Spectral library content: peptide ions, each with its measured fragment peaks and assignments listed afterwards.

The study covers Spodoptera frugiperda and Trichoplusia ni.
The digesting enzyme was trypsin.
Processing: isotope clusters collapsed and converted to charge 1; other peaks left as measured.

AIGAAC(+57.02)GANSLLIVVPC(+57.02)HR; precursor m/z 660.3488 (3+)
110.072	340	imm. H
112.087	40	imm. R-NH3
115.087	53	?
120.081	999	?
129.066	68	?
129.102	244	?
130.087	109	?
133.043	88	imm. C(cam)
136.076	562	?
147.113	177	?
155.082	72	?
157.134	475	a2
158.092	74	y1-NH3
165.103	41	?
171.113	47	?
172.107	42	?
173.128	49	?
174.053	41	?
174.068	72	?
175.087	50	?
175.119	557	y1
182.093	56	?
183.113	69	?
183.149	65	?
185.092	63	?
185.129	189	b2
185.165	72	?
187.145	59	?
197.104	39	?
197.129	70	?
199.107	57	?
199.180	99	?
200.103	117	internal GAA
201.123	107	?
211.144	62	?
213.160	77	?
215.139	57	?
216.099	55	?
217.133	40	?
225.098	41	?
227.102	96	?
227.175	76	?
228.135	70	?
229.119	62	?
233.165	635	?
235.144	258	?
240.135	48	?
242.150	187	b3
243.135	39	?
244.094	40	?
246.127	102	?
246.156	48	?
249.160	45	?
261.160	363	?
263.139	148	?
274.122	81	?
285.138	185	y4^2+
288.203	76	?
304.163	52	?
313.187	82	b4
326.143	74	?
336.128	52	?
354.141	183	?
387.204	66	?
399.180	88	?
424.219	56	?
464.247	197	?
514.238	38	?
552.230	95	y4-NH3
569.262	690	y4
579.274	136	?
586.337	46	?
628.828	38	?
668.330	330	y5
674.404	44	?
712.424	59	?
767.400	481	y6
780.315	184	?
789.427	157	?
797.341	392	?
799.491	43	?
827.445	138	?
839.353	46	?
853.423	79	?
873.380	60	?
880.486	344	y7
883.424	40	?
896.408	435	?
901.488	38	?
902.511	97	?
926.514	118	?
986.481	50	b11
993.569	236	y8
1039.570	39	?
1055.555	69	?
1059.474	713	?
1106.646	41	y9
1152.611	259	?
1193.688	40	y10
1318.767	830	?
Match confidence: near certain

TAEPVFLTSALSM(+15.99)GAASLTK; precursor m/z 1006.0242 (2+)
110.071	95	?
115.087	32	?
120.081	273	imm. F
129.102	213	y1-H2O
130.086	88	y1-NH3
136.076	81	?
145.097	428	a2
147.113	225	y1
159.076	30	?
169.120	37	?
169.134	785	?
173.092	638	b2
175.119	103	?
183.055	45	?
183.112	36	?
183.148	36	?
187.072	72	?
187.108	34	?
197.128	871	?
199.107	41	?
201.087	46	?
201.125	33	?
209.092	45	?
212.103	38	?
214.155	81	?
215.139	206	?
226.119	31	?
227.103	146	?
227.175	40	?
233.164	88	?
242.151	35	?
243.135	85	?
244.092	42	?
245.130	33	?
248.161	208	y2
249.124	32	?
261.155	145	?
280.164	150	?
284.124	44	b3-H2O
298.175	60	?
302.101	39	?
302.133	246	b3
308.160	50	?
316.203	40	?
325.189	43	?
344.197	999	internal PVF
356.181	39	?
361.247	33	y3
362.207	48	internal FLT
372.192	38	?
399.188	126	b4
415.233	34	?
427.234	102	?
429.286	116	?
434.169	37	?
445.243	41	?
448.276	266	y4
455.229	97	?
457.283	232	internal PVFL
463.208	48	?
470.265	29	?
480.246	42	b5-H2O
498.258	161	b5
519.317	154	y5
540.317	126	?
558.328	150	internal PVFLT
611.359	31	?
629.363	32	y7-H2O
645.328	140	b6
647.375	217	y7
648.366	90	?
666.345	63	?
698.388	45	?
730.410	174	y8-CH4SO
740.397	33	b7-H2O
776.395	33	y8-H2O
794.407	167	y8
817.442	309	y9-CH4SO
881.448	536	y9
907.483	75	?
912.519	30	?
915.505	32	?
930.525	191	y10-CH4SO
945.455	115	?
994.526	286	y10
1001.559	142	y11-CH4SO
1065.559	253	y11
1088.599	362	y12-CH4SO
1152.599	219	y12
1153.587	145	?
1171.617	40	?
1189.642	503	y13-CH4SO
1216.667	63	?
1253.640	621	y13
1302.729	319	y14-CH4SO
1304.714	33	?
1366.717	359	y14
1449.793	320	y15-CH4SO
1513.795	240	y15
1646.926	41	?
Match confidence: near certain

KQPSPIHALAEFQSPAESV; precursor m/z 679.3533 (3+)
110.072	544	imm. H
118.087	477	y1
120.081	526	b2-H2O^2+
129.066	106	?
129.102	993	?
130.086	108	?
136.076	260	?
141.102	324	?
144.066	58	?
147.113	155	?
157.097	103	?
159.092	91	?
159.113	336	?
165.102	58	?
169.097	639	b3-NH3^2+
171.076	100	?
171.113	114	?
173.129	92	?
175.119	436	?
185.092	206	?
185.165	75	?
187.072	86	?
187.108	188	y2-H2O
187.144	105	?
189.087	194	?
197.128	69	?
198.087	110	?
199.072	320	?
199.108	91	?
201.087	149	?
201.123	73	?
205.098	94	?
205.118	999	y2
215.139	81	?
216.098	82	?
217.082	382	?
222.124	154	?
227.102	166	?
237.122	72	?
238.119	74	internal SPA-H2O
239.150	385	b2-H2O
240.134	360	b2-NH3
243.134	92	?
244.165	72	?
256.130	253	internal SPA
257.161	212	b2
290.146	551	?
296.151	443	?
298.140	753	internal PAE
300.155	166	?
312.152	245	?
316.150	145	y3-H2O
324.145	367	?
340.184	78	?
367.161	145	?
374.171	61	?
385.171	318	internal SPAE
387.190	95	y4-H2O
456.246	153	?
463.213	94	?
473.240	74	?
484.239	70	y5-H2O
485.194	91	?
502.228	570	?
506.270	69	?
514.282	62	?
516.226	62	?
532.280	115	?
543.288	79	?
562.284	64	?
601.294	372	?
603.322	151	internal PSPIHA
614.329	61	?
697.363	97	?
715.374	87	b13-H2O^2+
716.408	161	?
730.336	387	?
787.445	213	?
843.420	463	?
859.485	170	b8
878.456	56	?
916.488	228	?
918.468	64	?
972.438	83	?
972.566	113	b9
1029.485	546	?
1034.517	274	?
1043.609	134	b10
1063.557	125	?
1172.642	688	b11
1191.616	170	?
1260.634	100	?
1278.648	105	?
1291.718	75	a12
1307.596	57	?
1319.709	412	b12
1336.738	117	?
1447.767	262	b13
1516.786	285	b14-H2O
1534.799	297	b14
Match confidence: near certain